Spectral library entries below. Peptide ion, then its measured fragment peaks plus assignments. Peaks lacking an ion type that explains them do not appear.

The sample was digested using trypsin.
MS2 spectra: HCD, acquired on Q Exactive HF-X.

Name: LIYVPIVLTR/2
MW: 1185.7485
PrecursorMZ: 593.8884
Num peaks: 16
136.078 20 Y immonium
175.121 13 y1
199.183 96 a2
211.146 4 internal-PI
215.141 4 internal-LT
227.178 67 b2
235.147 13 internal-YV-28
263.142 7 internal-YV
277.158 3 internal-IY
349.736 18 y6^2
390.244 31 b3
488.326 5 y4
698.465 100 y6
797.539 12 y7
798.525 4 b7
960.600 56 y8
Chance of being right: 0.99